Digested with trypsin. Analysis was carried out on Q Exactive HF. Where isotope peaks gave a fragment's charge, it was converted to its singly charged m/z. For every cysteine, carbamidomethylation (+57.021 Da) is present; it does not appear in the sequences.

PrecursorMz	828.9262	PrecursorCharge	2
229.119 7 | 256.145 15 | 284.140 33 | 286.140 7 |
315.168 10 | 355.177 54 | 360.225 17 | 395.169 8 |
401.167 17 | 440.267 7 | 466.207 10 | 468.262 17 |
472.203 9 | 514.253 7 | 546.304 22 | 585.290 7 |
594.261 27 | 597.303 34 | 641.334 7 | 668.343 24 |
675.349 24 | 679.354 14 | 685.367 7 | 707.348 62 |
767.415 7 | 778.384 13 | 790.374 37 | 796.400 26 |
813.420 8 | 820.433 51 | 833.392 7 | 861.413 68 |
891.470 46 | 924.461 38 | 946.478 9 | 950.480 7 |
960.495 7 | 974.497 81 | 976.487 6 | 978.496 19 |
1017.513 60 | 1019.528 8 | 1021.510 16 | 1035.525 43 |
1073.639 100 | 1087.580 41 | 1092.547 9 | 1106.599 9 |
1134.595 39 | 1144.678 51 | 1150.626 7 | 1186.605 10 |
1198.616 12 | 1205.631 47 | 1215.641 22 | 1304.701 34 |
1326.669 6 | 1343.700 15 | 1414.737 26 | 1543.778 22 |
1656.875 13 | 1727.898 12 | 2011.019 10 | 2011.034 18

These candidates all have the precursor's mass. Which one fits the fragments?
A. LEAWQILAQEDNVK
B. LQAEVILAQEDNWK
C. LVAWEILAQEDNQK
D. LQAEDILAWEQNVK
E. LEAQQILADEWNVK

It is E, LEAQQILADEWNVK.

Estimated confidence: 90%
Fragment ions:
y8	974.497
y7	861.413
y9	1087.580
y6	790.374
y12	1414.737
y5	675.349
y4	546.304
y13	1543.778
y10	1215.641
y3	360.225
y11	1343.700
y10-NH3	1198.616
y11-NH3	1326.669